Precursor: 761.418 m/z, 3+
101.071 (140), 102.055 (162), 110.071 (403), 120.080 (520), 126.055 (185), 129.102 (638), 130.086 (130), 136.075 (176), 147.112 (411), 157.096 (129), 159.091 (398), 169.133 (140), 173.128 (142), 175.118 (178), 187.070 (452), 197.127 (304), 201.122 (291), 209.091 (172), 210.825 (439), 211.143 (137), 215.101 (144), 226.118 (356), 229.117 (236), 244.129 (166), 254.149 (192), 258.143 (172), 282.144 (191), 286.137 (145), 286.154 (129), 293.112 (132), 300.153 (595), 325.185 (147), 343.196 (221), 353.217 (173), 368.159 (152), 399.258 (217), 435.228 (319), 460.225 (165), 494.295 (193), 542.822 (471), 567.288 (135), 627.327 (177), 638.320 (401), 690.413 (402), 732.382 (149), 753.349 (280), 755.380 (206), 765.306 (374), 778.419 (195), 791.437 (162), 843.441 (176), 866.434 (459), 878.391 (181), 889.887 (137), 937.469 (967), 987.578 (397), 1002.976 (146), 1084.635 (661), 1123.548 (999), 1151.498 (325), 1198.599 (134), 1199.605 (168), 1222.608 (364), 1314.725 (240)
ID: DKVEFIHVTEPPSLPVFSLK
ID confidence: 0.99
Mods: none; Elemental formula: C108H168N24O30; Monoisotopic mass: 2281.2358 Da; Cleavages seen: 10 of 19; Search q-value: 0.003; Precursor neutral mass: 2281.232 Da; Order not shown by the fragments: D1-K2, E4-I6, T9-E10, P12-L14, P15-V16, F17-L19
What each peak is:
ion	m/z
E immonium	102.055
H immonium	110.071
F immonium	120.080
y1-H2O	129.102
y1-NH3	130.086
y1	147.112
b2-H2O	226.118
b2	244.129
PPS internal	282.144
b3-H2O	325.185
b3	343.196
b7(2+)	435.228
y4	494.295
y10(2+)	542.822
y6	690.413
b6	732.382
y9	987.578
y10	1084.635
b10	1198.599
b10 M+1	1199.605
y12	1314.725

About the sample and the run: The sample derives from Actinia fragacea. Sample details: extract: SDT buffer protein extract, trypsin digest. The peptides result from digestion with trypsin. MS used: Q Exactive HF.